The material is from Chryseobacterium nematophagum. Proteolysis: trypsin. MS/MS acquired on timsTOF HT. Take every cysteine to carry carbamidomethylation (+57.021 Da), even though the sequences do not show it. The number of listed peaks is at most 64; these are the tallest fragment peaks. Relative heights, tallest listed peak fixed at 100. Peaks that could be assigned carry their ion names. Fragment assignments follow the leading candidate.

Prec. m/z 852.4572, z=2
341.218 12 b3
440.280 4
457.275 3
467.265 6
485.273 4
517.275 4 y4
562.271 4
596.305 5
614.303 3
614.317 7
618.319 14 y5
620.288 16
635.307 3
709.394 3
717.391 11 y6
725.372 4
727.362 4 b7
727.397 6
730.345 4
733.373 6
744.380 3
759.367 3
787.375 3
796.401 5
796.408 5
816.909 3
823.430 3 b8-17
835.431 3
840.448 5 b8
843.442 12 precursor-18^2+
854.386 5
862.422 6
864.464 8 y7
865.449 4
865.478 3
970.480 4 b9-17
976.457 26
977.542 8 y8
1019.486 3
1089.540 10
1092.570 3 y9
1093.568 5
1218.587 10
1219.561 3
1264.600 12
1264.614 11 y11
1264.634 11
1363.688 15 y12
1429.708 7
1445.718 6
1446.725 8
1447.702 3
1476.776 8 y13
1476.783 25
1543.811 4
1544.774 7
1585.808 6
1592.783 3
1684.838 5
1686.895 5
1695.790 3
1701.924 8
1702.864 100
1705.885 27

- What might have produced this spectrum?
  1. VQLVGDDLFVTNVER, 99%
Looks chimeric with: ASVGGLEINEIGGMMPK, 2+, precursor 851.93. Ions: b6 485.27, b7 614.32, y6 620.29, b8 727.40, y7 733.37, y8 862.42, y9 976.46, y10 1089.54, y11 1218.59, y14 1445.72, y15 1544.77